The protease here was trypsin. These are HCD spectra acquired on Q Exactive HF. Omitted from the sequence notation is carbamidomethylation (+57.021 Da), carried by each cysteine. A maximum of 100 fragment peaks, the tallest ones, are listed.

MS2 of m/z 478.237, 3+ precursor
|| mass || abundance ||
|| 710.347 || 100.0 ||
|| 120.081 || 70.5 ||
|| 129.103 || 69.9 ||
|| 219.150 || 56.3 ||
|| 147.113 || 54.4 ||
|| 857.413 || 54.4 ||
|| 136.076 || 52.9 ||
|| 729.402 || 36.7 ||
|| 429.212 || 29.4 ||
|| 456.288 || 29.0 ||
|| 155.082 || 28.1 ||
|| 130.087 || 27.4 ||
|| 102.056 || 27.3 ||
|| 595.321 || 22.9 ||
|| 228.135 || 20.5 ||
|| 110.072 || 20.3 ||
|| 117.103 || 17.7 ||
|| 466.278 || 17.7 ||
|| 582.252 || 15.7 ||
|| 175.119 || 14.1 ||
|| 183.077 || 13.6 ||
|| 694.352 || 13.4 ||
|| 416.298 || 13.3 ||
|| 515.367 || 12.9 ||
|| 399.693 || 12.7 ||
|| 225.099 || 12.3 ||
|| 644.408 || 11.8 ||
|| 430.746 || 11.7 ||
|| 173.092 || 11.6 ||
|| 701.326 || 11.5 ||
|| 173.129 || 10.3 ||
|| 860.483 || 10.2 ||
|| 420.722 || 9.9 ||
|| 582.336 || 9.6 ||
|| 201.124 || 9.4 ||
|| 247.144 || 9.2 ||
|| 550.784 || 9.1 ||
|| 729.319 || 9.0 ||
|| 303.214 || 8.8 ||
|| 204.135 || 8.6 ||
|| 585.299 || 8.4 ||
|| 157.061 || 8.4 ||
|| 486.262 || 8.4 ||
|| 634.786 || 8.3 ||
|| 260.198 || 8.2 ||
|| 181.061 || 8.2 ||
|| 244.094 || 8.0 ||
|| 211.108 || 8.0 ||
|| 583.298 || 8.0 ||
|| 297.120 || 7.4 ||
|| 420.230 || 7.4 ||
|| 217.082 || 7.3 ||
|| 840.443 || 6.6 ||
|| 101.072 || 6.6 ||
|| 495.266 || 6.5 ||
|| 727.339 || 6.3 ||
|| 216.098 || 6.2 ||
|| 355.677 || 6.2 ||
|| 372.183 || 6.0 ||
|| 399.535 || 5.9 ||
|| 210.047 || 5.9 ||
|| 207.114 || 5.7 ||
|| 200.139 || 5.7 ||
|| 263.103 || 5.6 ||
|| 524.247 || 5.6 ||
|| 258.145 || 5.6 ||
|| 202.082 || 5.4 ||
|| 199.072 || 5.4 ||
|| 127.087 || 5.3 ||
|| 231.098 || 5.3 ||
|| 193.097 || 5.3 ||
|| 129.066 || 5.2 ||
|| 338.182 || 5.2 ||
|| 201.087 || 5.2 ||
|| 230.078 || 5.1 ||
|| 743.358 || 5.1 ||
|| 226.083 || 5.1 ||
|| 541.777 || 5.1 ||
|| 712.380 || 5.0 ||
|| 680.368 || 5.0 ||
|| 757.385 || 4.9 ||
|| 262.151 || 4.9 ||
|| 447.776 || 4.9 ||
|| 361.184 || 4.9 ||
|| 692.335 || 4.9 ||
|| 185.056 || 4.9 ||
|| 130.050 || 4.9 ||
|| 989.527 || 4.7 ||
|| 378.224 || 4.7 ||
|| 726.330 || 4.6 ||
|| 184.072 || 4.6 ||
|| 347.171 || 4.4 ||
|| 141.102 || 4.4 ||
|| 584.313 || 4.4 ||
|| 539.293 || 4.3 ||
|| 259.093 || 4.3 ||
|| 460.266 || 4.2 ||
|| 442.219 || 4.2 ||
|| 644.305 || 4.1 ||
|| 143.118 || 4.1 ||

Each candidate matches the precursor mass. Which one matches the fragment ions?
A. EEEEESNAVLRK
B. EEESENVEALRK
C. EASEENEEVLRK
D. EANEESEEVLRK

D, EANEESEEVLRK.

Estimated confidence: very strong
What each peak is:
- y1+, 147.113
- y2+, 303.214
- y3+, 416.298
- y4+, 515.367
- y5+, 644.408
- y7+, 860.483
- y7++, 430.746
- y8+, 989.527
- y8++, 495.266
- b2+, 201.087
- y1-H2O+, 129.103
- y1-NH3+, 130.087
- y3-NH3++, 200.139
- y6-H2O++, 378.224
- y8-H2O++, 486.262
- y9-H2O++, 550.784
- b2-H2O+, 183.077
- b3-H2O+, 297.120
- b11-H2O++, 634.786
- a1+, 102.056
- a2+, 173.092